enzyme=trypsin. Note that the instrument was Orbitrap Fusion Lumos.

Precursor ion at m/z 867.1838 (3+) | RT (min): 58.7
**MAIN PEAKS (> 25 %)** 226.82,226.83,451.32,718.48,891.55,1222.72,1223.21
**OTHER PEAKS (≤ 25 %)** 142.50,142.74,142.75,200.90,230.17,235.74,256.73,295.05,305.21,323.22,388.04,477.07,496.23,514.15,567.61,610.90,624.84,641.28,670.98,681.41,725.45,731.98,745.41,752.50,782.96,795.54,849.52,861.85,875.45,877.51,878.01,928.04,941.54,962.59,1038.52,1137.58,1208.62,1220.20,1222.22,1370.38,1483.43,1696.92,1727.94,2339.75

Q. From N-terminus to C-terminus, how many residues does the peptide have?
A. 15 residues in total.

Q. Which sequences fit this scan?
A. [TMTpro]-GQQEQYVALK[TMTpro]QPAVK[TMTpro] [high]

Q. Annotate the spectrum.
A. [(305.21, "whole tag"), (451.32, "y(1)+"), (718.48, "y(4)+"), (731.98, "y(8)++"), (875.45, "b(5)+"), (877.51, "b(10)++"), (878.01, "b(10)++ M+1"), (941.54, "b(11)++"), (1038.52, "b(6)+"), (1137.58, "b(7)+"), (1208.62, "b(8)+")]

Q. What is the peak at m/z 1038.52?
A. The m/z 1038.52 peak is b(6)+, meaning the first 6 residues (GQQEQY), charge 1+.

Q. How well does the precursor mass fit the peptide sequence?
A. The theoretical value, m/z 867.1844, yields a relative error of -0.7 ppm.

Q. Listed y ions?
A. y1, y4 and y8.